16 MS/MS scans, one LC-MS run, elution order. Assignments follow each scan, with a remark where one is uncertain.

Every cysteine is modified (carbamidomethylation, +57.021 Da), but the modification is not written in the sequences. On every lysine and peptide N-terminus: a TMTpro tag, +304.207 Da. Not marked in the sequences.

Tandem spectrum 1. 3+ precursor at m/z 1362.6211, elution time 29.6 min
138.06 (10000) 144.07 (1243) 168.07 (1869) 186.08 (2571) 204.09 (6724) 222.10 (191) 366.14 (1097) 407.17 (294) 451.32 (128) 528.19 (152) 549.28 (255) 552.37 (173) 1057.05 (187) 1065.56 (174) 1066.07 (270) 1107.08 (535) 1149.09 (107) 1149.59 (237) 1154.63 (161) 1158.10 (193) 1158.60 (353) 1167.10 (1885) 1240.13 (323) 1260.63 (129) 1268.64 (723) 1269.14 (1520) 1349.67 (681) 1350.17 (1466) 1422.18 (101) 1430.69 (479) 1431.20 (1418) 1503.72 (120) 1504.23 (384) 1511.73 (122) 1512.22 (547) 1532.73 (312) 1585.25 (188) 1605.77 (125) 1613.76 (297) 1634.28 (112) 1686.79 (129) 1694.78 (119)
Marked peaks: y1 +K 451.32, y2 +T 552.37, y7 1154.63, b2 +ED 549.28, HexNAc fragment oxonium 138.06, HexNAc fragment oxonium 144.07, HexNAc-2H2O oxonium 168.07, HexNAc-H2O oxonium 186.08, HexNAc oxonium 204.09, HexHexNAc oxonium 366.14, Hex2HexNAc oxonium 528.19, Y0++ 1065.56, Y1++ 1167.10, Y1+Fuc++ 1240.13, Y2++ 1268.64, Y3++ 1349.67, Y4++ 1430.69, Y5++ 1511.73, Y0++ isotope 1066.07, Y2++ isotope 1269.14, Y3++ isotope 1350.17, Y4++ isotope 1431.20
First choice: EDALNETRESETK plus an N-glycan near 1956 Da; its composition is open
Match confidence: probable
Precursor neutral mass: 4084.841 Da

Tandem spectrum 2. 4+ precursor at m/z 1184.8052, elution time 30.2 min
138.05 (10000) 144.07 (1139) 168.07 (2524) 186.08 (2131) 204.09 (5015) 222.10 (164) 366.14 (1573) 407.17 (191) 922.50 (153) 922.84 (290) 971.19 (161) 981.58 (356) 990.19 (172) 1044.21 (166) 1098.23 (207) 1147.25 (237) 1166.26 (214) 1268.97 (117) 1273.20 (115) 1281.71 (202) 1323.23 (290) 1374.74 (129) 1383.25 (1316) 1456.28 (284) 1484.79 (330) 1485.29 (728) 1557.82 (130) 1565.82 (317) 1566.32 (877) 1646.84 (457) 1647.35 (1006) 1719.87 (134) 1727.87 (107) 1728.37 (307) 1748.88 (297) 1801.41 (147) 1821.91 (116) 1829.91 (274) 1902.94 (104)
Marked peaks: no assignments
First choice: none found
Precursor neutral mass: 4735.192 Da

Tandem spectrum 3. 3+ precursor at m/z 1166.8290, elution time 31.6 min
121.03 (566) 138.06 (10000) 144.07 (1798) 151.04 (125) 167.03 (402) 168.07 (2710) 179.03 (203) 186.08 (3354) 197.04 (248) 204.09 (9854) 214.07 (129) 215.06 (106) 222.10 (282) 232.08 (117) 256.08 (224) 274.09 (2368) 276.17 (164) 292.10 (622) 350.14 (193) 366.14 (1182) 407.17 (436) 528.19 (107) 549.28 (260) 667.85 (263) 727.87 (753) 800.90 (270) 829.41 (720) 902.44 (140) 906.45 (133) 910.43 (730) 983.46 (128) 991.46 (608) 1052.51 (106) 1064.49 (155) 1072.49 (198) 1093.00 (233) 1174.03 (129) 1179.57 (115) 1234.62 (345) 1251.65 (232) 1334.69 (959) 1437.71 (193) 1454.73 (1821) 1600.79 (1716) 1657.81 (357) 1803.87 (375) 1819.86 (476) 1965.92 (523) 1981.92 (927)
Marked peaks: y2 +TR 276.17, b2 +ED 549.28, HexNAc fragment oxonium 138.06, HexNAc fragment oxonium 144.07, HexNAc-2H2O oxonium 168.07, HexNAc-H2O oxonium 186.08, HexNAc oxonium 204.09, NeuAc-H2O oxonium 274.09, NeuAc oxonium 292.10, HexHexNAc oxonium 366.14, Hex2HexNAc oxonium 528.19, Y1++ 727.87, Y1+Fuc++ 800.90, Y2++ 829.41, Y2+Fuc++ 902.44, Y3++ 910.43, Y4++ 991.46, Y5++ 1072.49, Y0 1251.65, Y1 1454.73, Y1+Fuc 1600.79, Y2 1657.81, Y2+Fuc 1803.87, Y3 1819.86, Y4 1981.92
First choice: EDALNETR plus an N-glycan near 2247 Da; its composition is open
Match confidence: probable
Precursor neutral mass: 3497.465 Da

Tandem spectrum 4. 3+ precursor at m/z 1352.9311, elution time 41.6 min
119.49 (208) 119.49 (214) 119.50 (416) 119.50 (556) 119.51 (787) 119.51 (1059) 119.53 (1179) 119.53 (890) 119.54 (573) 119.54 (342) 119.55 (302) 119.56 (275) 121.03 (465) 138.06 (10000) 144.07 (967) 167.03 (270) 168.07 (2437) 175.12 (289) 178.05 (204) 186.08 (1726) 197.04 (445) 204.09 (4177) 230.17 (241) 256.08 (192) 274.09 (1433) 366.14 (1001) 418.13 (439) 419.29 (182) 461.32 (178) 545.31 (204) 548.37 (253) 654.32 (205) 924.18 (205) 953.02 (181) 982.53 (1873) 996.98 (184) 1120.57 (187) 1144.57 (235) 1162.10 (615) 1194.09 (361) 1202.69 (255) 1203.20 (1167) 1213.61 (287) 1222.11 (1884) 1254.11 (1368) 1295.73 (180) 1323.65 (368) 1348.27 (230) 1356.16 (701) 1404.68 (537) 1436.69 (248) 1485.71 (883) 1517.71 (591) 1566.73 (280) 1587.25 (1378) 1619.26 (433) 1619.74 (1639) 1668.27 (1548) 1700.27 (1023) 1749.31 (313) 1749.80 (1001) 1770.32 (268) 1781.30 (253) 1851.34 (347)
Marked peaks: y1 +R 175.12, y4 +EQI 545.31, b1 +R 461.32, b6 982.53, b8 +CA 1213.61, y10-H2O 1144.57, HexNAc fragment oxonium 138.06, HexNAc fragment oxonium 144.07, HexNAc-2H2O oxonium 168.07, HexNAc-H2O oxonium 186.08, HexNAc oxonium 204.09, NeuAc-H2O oxonium 274.09, HexHexNAc oxonium 366.14, Y1++ 1254.11, Y3++ 1436.69, Y4++ 1517.71
First choice: RGTFTDCALAN[Glycan:HexNAc4Hex4NeuAc1]M[Oxidation]TEQIR picked at isotope +1
Match confidence: probable
Modified residues: an N-glycan of composition HexNAc4Hex4NeuAc1 on N11 and oxidation on M12 | Monoisotopic mass: 4054.7565 Da | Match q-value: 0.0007 | Precursor neutral mass: 4055.771 Da (M+1 peak)

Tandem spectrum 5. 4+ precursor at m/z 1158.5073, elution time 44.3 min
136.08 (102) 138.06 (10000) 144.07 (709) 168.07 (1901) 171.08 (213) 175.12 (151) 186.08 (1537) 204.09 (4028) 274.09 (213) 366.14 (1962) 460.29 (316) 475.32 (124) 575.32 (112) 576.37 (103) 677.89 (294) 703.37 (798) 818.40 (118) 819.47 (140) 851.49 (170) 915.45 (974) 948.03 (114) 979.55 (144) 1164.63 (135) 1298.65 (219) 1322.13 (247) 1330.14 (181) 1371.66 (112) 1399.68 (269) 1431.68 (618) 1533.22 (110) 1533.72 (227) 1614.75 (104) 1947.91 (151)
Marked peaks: y1 +R 175.12, y4 +TAI 460.29, y5 +D 575.32, y6 +Q 703.37, y7 +D 818.40, y8 +P 915.45, b2 +GL 475.32, b3 +T 576.37, b5 +FQ 851.49, b6 +Q 979.55, b8 +NA 1164.63, HexNAc fragment oxonium 138.06, HexNAc fragment oxonium 144.07, HexNAc-2H2O oxonium 168.07, HexNAc-H2O oxonium 186.08, HexNAc oxonium 204.09, HexHexNAc oxonium 366.14, Y0++ 1330.14, Y1++ 1431.68, Y2++ 1533.22, Y2++ isotope 1533.72
First choice: GLTFQQNASSM[Oxidation]CVPDQDTAIR, glycosylated (about 1972 Da of glycan, composition uncertain)
Match confidence: probable
Precursor neutral mass: 4630.000 Da

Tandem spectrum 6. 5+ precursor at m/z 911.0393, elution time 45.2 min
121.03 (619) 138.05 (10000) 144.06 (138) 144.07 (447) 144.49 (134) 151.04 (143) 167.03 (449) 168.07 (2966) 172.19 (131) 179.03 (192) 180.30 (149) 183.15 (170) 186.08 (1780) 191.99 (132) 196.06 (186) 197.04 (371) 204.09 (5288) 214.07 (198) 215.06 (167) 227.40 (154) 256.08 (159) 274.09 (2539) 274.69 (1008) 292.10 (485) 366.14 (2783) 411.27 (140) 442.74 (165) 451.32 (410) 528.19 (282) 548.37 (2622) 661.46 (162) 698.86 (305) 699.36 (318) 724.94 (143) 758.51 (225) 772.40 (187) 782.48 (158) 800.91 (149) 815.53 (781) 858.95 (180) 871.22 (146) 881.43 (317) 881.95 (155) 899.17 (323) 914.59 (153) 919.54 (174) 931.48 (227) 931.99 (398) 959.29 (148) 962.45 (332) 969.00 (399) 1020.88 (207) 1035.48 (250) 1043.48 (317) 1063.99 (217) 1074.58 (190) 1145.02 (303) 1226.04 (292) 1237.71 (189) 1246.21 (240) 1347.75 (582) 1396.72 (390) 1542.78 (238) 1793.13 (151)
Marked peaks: y1 +K 451.32, y2 +P 548.37, y2++ 274.69, y3 +L 661.46, y4 +P 758.51, y5 +G 815.53, y6 +V 914.59, b4 782.48, b5 +H 919.54, b13-NH3++ 858.95, HexNAc fragment oxonium 138.05, HexNAc fragment oxonium 144.07, HexNAc-2H2O oxonium 168.07, HexNAc-H2O oxonium 186.08, HexNAc oxonium 204.09, NeuAc-H2O oxonium 274.09, NeuAc oxonium 292.10, HexHexNAc oxonium 366.14, Hex2HexNAc oxonium 528.19, Y0++ 1246.21, Y1++ 1347.75
First choice: LHINHNNLTESVGPLPK plus an N-glycan near 2060 Da; its composition is open
Match confidence: probable
Precursor neutral mass: 4550.160 Da

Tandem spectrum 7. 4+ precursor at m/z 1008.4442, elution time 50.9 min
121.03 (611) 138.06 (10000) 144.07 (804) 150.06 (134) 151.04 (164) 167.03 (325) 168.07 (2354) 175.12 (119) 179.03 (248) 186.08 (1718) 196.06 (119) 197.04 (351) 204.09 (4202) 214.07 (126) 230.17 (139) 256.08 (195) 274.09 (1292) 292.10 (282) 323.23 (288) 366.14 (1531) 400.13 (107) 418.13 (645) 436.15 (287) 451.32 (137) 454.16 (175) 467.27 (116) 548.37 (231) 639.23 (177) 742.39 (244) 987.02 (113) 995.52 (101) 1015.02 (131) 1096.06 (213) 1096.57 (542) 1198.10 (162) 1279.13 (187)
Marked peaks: no assignments
First choice: unknown
Precursor neutral mass: 4029.748 Da

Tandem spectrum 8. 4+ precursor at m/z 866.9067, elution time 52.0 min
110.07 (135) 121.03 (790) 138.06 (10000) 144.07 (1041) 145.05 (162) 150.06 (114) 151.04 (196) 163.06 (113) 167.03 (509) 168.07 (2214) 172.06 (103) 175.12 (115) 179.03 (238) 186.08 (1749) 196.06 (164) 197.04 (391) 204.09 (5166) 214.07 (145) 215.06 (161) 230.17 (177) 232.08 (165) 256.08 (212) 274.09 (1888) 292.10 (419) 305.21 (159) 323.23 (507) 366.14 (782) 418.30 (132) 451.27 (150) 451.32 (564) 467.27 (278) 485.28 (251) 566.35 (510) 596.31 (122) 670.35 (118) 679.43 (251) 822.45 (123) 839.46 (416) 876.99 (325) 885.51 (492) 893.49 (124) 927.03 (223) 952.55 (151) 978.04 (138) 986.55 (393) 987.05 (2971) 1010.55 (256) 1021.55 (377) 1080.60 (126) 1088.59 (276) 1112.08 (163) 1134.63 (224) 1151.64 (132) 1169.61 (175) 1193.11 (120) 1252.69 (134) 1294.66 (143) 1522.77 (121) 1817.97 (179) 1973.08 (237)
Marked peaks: y1 +K 451.32, y2 +D 566.35, y3 +I 679.43, y4 +C 839.46, y5 +I 952.55, y6 +Q 1080.60, y7 +A 1151.64, y8 +T 1252.69, HexNAc fragment oxonium 138.06, HexNAc fragment oxonium 144.07, HexNAc-2H2O oxonium 168.07, HexNAc-H2O oxonium 186.08, HexNAc oxonium 204.09, NeuAc-H2O oxonium 274.09, NeuAc oxonium 292.10, HexHexNAc oxonium 366.14, Y0++ 885.51, Y1++ 987.05, Y2++ 1088.59, Y3++ 1169.61, Y1 1973.08, whole tag 305.21
First choice: NVTAQICIDK plus an N-glycan near 1695 Da; its composition is open
Match confidence: probable
Precursor neutral mass: 3463.598 Da

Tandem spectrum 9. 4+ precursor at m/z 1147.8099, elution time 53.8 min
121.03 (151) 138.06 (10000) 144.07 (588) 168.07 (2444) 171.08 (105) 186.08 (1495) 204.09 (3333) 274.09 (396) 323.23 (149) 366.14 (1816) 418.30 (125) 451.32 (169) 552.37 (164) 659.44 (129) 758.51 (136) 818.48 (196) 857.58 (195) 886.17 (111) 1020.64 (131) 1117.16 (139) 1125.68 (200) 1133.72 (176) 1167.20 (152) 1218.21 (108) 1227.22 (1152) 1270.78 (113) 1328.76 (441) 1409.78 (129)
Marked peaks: y1 +K 451.32, y2 +T 552.37, b1 +L 418.30, b3 +LQ 659.44, b4 +V 758.51, b5 +V 857.58, b6 +Y 1020.64, b7 +L 1133.72, b8 +H 1270.78, HexNAc fragment oxonium 138.06, HexNAc fragment oxonium 144.07, HexNAc-2H2O oxonium 168.07, HexNAc-H2O oxonium 186.08, HexNAc oxonium 204.09, HexHexNAc oxonium 366.14, Y1+++ 818.48, Y2+++ 886.17, Y0++ 1125.68, Y1++ 1227.22, Y2++ 1328.76, Y3++ 1409.78
First choice: LLQVVYLHSNNITK carrying about 2337 Da of N-glycan of unsettled composition, taking the precursor as the M+1 isotope peak
Match confidence: probable
Precursor neutral mass: 4587.210 Da

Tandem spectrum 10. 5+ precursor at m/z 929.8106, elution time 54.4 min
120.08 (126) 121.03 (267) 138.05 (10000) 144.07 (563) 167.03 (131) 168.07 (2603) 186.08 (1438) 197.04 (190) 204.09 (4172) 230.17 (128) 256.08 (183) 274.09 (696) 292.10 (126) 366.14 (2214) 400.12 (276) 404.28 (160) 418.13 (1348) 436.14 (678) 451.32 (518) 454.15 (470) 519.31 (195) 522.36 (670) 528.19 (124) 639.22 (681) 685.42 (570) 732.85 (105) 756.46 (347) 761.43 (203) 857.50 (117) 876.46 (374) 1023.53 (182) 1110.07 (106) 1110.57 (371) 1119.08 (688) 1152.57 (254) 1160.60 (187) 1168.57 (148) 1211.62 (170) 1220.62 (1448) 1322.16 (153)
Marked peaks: y1 +K 451.32, y2 +A 522.36, y3 +Y 685.42, y4 +A 756.46, y5 +T 857.50, b1 +V 404.28, b2 +D 519.31, b4 +LE 761.43, b5 +D 876.46, b6 +F 1023.53, b7 +E 1152.57, HexNAc fragment oxonium 138.05, HexNAc fragment oxonium 144.07, HexNAc-2H2O oxonium 168.07, HexNAc-H2O oxonium 186.08, HexNAc oxonium 204.09, NeuAc-H2O oxonium 274.09, NeuAc oxonium 292.10, HexHexNAc oxonium 366.14, Hex2HexNAc oxonium 528.19, Y0++ 1119.08, Y1++ 1220.62, Y2++ 1322.16, immonium F 120.08
First choice: VDLEDFEN[Glycan:HexNAc5Hex5NeuAc2]NTAYAK
Match confidence: probable
Modified residues: an N-glycan of composition HexNAc5Hex5NeuAc2 on N8 | Monoisotopic mass: 4644.0027 Da | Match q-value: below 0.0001 | Precursor neutral mass: 4644.017 Da

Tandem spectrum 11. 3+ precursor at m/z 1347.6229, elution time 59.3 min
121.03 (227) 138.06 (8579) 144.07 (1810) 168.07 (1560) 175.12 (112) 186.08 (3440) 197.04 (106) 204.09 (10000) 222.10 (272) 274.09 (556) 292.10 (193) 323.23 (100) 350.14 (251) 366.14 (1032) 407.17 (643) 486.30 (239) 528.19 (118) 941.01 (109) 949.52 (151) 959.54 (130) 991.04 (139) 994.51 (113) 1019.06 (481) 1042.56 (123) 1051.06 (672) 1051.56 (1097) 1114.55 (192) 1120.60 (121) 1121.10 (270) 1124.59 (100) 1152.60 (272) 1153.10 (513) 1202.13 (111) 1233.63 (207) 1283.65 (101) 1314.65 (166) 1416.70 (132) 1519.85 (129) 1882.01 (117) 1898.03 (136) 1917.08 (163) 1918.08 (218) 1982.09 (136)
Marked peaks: y1 +R 175.12, y4 +PTL 486.30, b8 1152.60, a8 1124.59, HexNAc fragment oxonium 138.06, HexNAc fragment oxonium 144.07, HexNAc-2H2O oxonium 168.07, HexNAc-H2O oxonium 186.08, HexNAc oxonium 204.09, HexHexNAc oxonium 366.14, Hex2HexNAc oxonium 528.19, Y0++ 949.52, Y1++ 1051.06, Y3++ 1233.63, Y4++ 1314.65, Y0 1898.03, Y1++ isotope 1051.56
First choice: M[Oxidation]IENGSLSFLPTLR, glycosylated (about 2143 Da of glycan, composition uncertain)
Match confidence: probable
Precursor neutral mass: 4039.847 Da

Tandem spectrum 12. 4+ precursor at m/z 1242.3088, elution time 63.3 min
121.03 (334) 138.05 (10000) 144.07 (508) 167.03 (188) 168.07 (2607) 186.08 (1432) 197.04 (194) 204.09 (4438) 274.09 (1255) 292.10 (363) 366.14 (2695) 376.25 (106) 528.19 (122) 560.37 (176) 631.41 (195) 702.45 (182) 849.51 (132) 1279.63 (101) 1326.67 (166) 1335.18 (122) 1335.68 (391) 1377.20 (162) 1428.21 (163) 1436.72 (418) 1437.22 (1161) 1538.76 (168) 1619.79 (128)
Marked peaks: y11 1279.63, b1 +A 376.25, b3 +AL 560.37, b4 +A 631.41, b5 +A 702.45, b6 +F 849.51, HexNAc fragment oxonium 138.05, HexNAc fragment oxonium 144.07, HexNAc-2H2O oxonium 168.07, HexNAc-H2O oxonium 186.08, HexNAc oxonium 204.09, HexHexNAc oxonium 366.14, Hex2HexNAc oxonium 528.19, Y0++ 1335.18, Y1++ 1436.72, Y1++ isotope 1437.22
First choice: AALAAFNAQNNGSNFQLEEISR carrying about 2296 Da of N-glycan of unsettled composition, taking the precursor as the M+1 isotope peak
Match confidence: probable
Precursor neutral mass: 4965.206 Da

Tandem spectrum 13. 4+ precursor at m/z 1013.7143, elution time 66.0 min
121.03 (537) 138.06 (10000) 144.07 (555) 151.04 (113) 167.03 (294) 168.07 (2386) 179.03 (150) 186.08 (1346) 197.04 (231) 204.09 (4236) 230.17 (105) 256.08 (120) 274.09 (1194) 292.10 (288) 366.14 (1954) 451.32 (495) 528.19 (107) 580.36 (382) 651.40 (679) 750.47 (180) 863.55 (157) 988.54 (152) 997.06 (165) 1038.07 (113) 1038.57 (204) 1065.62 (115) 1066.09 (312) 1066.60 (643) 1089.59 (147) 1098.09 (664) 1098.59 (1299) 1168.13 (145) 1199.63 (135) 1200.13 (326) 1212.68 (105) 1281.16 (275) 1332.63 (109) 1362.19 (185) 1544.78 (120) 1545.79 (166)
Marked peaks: y1 +K 451.32, y2 +E 580.36, y3 +A 651.40, y4 +V 750.47, y5 +L 863.55, y7 +SD 1065.62, y8 +F 1212.68, HexNAc fragment oxonium 138.06, HexNAc fragment oxonium 144.07, HexNAc-2H2O oxonium 168.07, HexNAc-H2O oxonium 186.08, HexNAc oxonium 204.09, NeuAc-H2O oxonium 274.09, NeuAc oxonium 292.10, HexHexNAc oxonium 366.14, Hex2HexNAc oxonium 528.19, Y1++ 1098.09, Y2++ 1199.63, Y1++ isotope 1098.59, Y2++ isotope 1200.13
First choice: NM[Oxidation]TLFSDLVAEK plus an N-glycan near 2060 Da; its composition is open
Match confidence: probable
Precursor neutral mass: 4050.828 Da

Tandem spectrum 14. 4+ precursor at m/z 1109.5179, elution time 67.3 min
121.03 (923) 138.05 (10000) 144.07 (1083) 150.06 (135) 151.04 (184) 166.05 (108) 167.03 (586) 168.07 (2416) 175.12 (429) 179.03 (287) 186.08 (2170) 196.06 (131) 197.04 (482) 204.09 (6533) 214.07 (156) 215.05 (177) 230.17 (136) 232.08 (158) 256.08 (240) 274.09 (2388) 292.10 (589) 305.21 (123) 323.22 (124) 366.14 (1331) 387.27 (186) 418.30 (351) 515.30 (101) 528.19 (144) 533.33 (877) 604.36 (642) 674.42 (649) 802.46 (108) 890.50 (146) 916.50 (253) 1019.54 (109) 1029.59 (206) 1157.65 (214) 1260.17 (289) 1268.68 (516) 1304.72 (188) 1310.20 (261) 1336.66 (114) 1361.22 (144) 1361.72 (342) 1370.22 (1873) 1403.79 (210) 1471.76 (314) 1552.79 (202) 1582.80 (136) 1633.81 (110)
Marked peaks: y1 +R 175.12, y3 +LV 387.27, y6 +STV 674.42, y8 +TD 890.50, y9 +E 1019.54, b1 +L 418.30, b2 +D 533.33, b3 +A 604.36, b5 +PT 802.46, b6 +N 916.50, b7 +L 1029.59, b8 +Q 1157.65, b9 +F 1304.72, b10 +V 1403.79, y12-H2O 1361.72, HexNAc fragment oxonium 138.05, HexNAc fragment oxonium 144.07, HexNAc-2H2O oxonium 168.07, HexNAc-H2O oxonium 186.08, HexNAc oxonium 204.09, HexHexNAc oxonium 366.14, Hex2HexNAc oxonium 528.19, Y0++ 1268.68, Y1++ 1370.22, Y2++ 1471.76, Y3++ 1552.79, Y4++ 1633.81, whole tag 305.21
First choice: LDAPTNLQFVNETDSTVLVR, glycosylated (about 1899 Da of glycan, composition uncertain)
Match confidence: probable
Precursor neutral mass: 4434.042 Da

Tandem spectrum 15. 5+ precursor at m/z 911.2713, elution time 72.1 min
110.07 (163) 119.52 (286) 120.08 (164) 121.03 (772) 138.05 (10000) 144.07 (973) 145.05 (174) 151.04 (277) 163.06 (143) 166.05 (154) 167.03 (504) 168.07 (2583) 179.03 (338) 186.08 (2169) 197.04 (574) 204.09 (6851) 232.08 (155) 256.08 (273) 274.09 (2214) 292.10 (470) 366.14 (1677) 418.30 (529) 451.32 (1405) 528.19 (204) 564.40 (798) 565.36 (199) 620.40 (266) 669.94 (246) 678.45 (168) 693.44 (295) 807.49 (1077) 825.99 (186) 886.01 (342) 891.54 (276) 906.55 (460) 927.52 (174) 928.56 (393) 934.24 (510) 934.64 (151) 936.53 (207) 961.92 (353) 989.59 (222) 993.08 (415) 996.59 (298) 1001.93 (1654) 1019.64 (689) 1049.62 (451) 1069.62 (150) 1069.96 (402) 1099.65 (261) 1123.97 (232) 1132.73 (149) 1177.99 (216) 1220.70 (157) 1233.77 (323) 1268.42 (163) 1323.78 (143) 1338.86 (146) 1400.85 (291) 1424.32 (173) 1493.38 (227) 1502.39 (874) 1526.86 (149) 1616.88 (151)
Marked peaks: y1 +K 451.32, y2 +L 564.40, y3 +E 693.44, y4 +N 807.49, y5 +V 906.55, y6 +L 1019.64, y7 +L 1132.73, y8 +T 1233.77, b1 +I 418.30, b2 +F 565.36, b3 +L 678.45, b5++ +KE 620.40, b6 +V 1338.86, b6++ 669.94, b10++ 891.54, b9-H2O++ 825.99, HexNAc fragment oxonium 138.05, HexNAc fragment oxonium 144.07, HexNAc-2H2O oxonium 168.07, HexNAc-H2O oxonium 186.08, HexNAc oxonium 204.09, NeuAc-H2O oxonium 274.09, NeuAc oxonium 292.10, HexHexNAc oxonium 366.14, Hex2HexNAc oxonium 528.19, Y0+++ 934.24, Y1+++ 1001.93, Y2+++ 1069.62, Y0++ 1400.85, Y1++ 1502.39, immonium F 120.08, Y2+++ isotope 1069.96
First choice: IFLKEVNDTLLVNELK with an N-glycan of about 1752 Da, composition not settled
Match confidence: probable
Precursor neutral mass: 4551.320 Da

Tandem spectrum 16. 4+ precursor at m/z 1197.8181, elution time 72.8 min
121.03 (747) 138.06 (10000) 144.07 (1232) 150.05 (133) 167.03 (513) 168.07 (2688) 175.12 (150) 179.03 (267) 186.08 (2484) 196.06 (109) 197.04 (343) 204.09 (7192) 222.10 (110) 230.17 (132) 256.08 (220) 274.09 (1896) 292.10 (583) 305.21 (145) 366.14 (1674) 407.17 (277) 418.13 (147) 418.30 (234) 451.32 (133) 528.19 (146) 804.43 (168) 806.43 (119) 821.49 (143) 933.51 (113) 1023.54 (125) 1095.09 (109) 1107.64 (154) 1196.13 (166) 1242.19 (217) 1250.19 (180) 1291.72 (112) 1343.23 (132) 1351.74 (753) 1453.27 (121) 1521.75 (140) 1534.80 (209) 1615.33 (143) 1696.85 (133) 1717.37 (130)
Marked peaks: y1 +R 175.12, y6 804.43, b1 +L 418.30, b8 1107.64, HexNAc fragment oxonium 138.06, HexNAc fragment oxonium 144.07, HexNAc-2H2O oxonium 168.07, HexNAc-H2O oxonium 186.08, HexNAc oxonium 204.09, NeuAc-H2O oxonium 274.09, NeuAc oxonium 292.10, HexHexNAc oxonium 366.14, Hex2HexNAc oxonium 528.19, Y0++ 1250.19, Y1++ 1351.74, Y2++ 1453.27, Y4++ 1615.33, whole tag 305.21
First choice: LGSFEGLVNLTFIHLQHNR, glycosylated (about 2288 Da of glycan, composition uncertain), taking the precursor as the M+1 isotope peak
Match confidence: probable
Precursor neutral mass: 4787.243 Da

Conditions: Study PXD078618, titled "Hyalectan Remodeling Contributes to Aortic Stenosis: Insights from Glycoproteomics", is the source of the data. Sample from Homo sapiens. Experimental condition: material: aortic valve leaflet; extract: guanidine HCl extract, glycopeptide enriched (HILIC-Z); multiplexed groups: control valve, noncalcified and calcified regions of diseased valve, pooled reference. Digestion: trypsin. MS2 spectra: HCD, acquired on Orbitrap Ascend.